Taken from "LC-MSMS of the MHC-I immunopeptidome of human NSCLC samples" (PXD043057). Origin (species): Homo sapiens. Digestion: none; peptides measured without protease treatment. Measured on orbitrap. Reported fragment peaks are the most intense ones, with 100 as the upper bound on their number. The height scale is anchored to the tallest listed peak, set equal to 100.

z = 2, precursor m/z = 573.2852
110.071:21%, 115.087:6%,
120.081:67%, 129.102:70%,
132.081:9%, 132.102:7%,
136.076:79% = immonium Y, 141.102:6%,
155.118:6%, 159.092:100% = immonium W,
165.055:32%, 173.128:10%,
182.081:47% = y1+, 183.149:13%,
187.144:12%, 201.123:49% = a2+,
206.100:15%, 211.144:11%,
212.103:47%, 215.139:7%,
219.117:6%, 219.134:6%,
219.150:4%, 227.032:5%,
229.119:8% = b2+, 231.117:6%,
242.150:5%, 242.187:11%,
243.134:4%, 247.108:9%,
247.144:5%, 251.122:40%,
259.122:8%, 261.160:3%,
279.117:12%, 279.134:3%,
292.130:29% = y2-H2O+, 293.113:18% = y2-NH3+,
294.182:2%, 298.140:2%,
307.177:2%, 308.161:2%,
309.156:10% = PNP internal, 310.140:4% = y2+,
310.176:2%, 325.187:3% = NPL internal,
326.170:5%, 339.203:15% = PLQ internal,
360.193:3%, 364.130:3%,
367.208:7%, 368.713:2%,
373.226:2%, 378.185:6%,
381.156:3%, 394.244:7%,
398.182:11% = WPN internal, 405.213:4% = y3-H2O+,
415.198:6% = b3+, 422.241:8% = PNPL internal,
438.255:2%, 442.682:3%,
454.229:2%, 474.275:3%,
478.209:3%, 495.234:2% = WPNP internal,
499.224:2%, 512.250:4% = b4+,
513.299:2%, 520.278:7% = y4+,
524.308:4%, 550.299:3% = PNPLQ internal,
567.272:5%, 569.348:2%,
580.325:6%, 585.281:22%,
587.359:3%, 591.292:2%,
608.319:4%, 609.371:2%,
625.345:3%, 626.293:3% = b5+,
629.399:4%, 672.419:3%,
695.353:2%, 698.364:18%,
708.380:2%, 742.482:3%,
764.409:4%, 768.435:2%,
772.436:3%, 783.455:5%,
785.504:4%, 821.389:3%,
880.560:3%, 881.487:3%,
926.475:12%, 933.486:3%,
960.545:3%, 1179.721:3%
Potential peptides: {"DIWPNPLQY": "tentative", "DLWPNPLQY": "doubtful"}